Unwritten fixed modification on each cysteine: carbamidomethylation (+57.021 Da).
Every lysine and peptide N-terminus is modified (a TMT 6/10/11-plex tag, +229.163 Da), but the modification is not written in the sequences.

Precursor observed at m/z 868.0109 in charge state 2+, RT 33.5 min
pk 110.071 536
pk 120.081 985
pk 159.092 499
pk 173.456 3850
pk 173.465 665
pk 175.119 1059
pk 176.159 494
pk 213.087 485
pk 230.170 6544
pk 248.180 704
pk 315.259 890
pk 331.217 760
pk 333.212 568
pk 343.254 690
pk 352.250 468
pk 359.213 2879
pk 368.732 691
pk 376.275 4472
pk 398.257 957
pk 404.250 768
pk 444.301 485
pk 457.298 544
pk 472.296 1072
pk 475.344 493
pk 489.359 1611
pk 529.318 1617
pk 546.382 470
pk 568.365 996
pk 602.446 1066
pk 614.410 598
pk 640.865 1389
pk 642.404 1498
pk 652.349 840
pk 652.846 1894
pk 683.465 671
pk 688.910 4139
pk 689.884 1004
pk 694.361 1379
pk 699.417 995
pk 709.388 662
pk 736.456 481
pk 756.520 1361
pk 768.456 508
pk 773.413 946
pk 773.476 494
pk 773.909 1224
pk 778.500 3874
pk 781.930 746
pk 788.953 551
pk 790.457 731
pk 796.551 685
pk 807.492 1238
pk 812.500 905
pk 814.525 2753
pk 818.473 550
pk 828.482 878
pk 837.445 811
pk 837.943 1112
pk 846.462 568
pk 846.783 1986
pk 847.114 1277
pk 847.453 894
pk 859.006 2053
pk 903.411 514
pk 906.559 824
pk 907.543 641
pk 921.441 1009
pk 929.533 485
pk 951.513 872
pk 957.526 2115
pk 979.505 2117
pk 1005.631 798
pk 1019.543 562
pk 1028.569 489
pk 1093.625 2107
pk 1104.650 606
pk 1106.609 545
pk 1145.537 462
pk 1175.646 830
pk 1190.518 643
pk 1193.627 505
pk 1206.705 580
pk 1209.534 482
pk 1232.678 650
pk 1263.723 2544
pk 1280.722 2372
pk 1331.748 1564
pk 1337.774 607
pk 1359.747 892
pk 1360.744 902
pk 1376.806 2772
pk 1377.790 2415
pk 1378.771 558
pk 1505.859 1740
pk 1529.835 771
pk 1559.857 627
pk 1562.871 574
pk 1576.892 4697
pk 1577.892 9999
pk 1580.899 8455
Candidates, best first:
1. ELGIWEPLAVK + a sodium ion in place of a proton (+21.982 Da) (site open) - 0.90
Protein: T-complex protein 1 subunit gamma (CCT3, P49368) | Position in protein: 492-502 | Species: Homo sapiens | Observed mass: 1734.007 Da
Peaks accounted for:
imm(W)	159.092
intact tag	230.170
a1	331.217
b1	359.213
y1	376.275
a2	444.301
b2	472.296
y2	475.344
b3	529.318
y3	546.382
a4	614.410
b4	642.404
y10(2+)	688.910
y5	756.520
b5	828.482
prec-H2O(2+)	859.006
y6	907.543
a6	951.513
b6	979.505
y7	1093.625
y8	1206.705
y9	1263.723
a10	1331.748
b10	1359.747
b10 isotope	1360.744
y10	1376.806

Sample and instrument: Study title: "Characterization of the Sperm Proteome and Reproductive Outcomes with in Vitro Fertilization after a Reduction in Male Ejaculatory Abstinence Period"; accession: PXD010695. The sample is from Homo sapiens. Conditions of this sample: material: sperm from semen; clinical group: normal. Proteins were proteolysed with trypsin. Fragment spectra were generated by HCD and measured on Orbitrap Fusion.